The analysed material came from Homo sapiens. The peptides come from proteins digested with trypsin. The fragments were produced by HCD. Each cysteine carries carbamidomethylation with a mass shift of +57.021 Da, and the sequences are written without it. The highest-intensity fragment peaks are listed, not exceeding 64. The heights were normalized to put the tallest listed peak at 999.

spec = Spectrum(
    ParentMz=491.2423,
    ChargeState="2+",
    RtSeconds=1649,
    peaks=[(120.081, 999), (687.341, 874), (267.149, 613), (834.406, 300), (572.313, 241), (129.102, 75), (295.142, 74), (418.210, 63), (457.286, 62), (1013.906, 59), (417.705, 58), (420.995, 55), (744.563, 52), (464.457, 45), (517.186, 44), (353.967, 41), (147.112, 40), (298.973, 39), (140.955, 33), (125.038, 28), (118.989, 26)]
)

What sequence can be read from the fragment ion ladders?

Since the precursor at m/z 491.2423 has charge 2+, its neutral mass is 980.470 Da.

y series from the C-terminal end, starting value H2O + H+ (19.018):
y1 147.112: +128.094 = K
y(n) 457.286: +310.174 = an open gap
y(n) 572.313: +115.027 = tentatively D
y(n) 687.341: +115.028 = D
y(n) 834.406: +147.065 = F
Between the last y ion and the whole peptide (MH+): 147.07 = F

So far the sequence reads FFD<115.027><310.174>K, with masses in place of the unread parts.

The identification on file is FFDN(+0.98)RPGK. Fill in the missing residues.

115.027: N(+0.98), 115.027 by calculation
310.174: RPG, 310.175 by calculation
Whole peptide: calculated 980.472 Da, measured 980.470.

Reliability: 0.99
Identified fragments:
120.081 → F immonium
129.102 → y(1)-18
147.112 → y(1)
267.149 → a(2)
295.142 → b(2)
417.705 → y(7)^2
457.286 → y(4)
572.313 → y(5)
687.341 → y(6)
834.406 → y(7)